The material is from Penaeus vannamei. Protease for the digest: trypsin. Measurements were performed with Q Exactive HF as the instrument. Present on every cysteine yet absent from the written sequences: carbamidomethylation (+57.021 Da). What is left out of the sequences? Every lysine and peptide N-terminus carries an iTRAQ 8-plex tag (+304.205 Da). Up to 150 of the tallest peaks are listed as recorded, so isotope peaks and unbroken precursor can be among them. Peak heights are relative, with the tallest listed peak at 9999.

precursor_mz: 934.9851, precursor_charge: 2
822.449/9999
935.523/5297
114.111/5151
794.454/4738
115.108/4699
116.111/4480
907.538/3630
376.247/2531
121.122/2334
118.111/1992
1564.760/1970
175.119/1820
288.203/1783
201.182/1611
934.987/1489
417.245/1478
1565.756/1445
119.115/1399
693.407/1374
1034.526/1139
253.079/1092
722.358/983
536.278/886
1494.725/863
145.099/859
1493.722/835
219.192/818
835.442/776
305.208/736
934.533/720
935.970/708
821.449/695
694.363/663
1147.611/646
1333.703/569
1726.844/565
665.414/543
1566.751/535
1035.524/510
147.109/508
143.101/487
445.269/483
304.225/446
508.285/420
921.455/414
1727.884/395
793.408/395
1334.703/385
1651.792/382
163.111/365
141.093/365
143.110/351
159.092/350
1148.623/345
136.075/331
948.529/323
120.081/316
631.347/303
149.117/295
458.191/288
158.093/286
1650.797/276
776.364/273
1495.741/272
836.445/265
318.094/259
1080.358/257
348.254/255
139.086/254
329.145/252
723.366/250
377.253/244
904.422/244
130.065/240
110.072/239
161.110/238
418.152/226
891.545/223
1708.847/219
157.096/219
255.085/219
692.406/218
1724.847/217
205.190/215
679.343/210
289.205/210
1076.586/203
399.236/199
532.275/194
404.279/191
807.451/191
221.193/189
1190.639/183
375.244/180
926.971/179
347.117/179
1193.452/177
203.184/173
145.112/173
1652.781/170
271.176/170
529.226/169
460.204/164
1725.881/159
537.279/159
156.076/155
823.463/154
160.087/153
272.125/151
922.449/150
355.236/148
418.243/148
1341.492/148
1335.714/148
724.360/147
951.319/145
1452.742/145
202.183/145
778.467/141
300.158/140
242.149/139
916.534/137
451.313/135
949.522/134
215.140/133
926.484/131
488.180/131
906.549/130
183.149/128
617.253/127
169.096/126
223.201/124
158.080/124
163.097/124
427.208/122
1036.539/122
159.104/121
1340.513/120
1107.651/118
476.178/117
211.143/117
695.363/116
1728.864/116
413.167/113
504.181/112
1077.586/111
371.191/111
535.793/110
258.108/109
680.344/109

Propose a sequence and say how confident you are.
ACWILQNFDEIR
How sure: confident, 99%

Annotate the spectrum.
- reporter ion, 114.11
- reporter ion, 115.11
- reporter ion, 116.11
- reporter ion, 118.11
- reporter ion, 119.12
- reporter ion, 121.12
- y1-NH3, 158.09
- imm. W, 159.09
- y1, 175.12
- y2-NH3, 271.18
- y2, 288.20
- y2 iso1, 289.21
- a1, 348.25
- internal ILQ, 355.24
- b1, 376.25
- b1 iso1, 377.25
- y3-H2O, 399.24
- y3, 417.25
- internal CWI, 460.20
- a2, 508.29
- y4, 532.28
- b2, 536.28
- b2 iso1, 537.28
- y5, 679.34
- y5 iso1, 680.34
- a3, 694.36
- a3 iso1, 695.36
- b3, 722.36
- b3 iso1, 723.37
- y6-NH3, 776.36
- a4, 807.45
- b4, 835.44
- b4 iso1, 836.45
- y7-NH3, 904.42
- y7, 921.46
- precursor-NH3²⁺, 926.48
- precursor²⁺, 934.99
- b5, 948.53
- y8, 1034.53
- y8 iso1, 1035.52
- b6, 1076.59
- b6 iso1, 1077.59
- y9, 1147.61
- y9 iso1, 1148.62
- b7, 1190.64
- y10, 1333.70
- y10 iso1, 1334.70
- y10 iso2, 1335.71
- b9, 1452.74
- y11, 1493.72
- y11 iso1, 1494.73
- y11 iso2, 1495.74
- b10-NH3, 1564.76
- b10-NH3 iso1, 1565.76
- b10-NH3 iso2, 1566.75

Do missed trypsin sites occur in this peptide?
None.

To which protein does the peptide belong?
Importin-7 (C7M84_015813, A0A3R7MNI6), residues 414 to 425 (shared; other genes: 1).

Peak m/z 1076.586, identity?
m/z 1076.586 represents b6, namely the first 6 residues (ACWILQ), charge 1+.

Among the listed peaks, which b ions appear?
b1, b2, b3, b4, b5, b6, b7 and b9.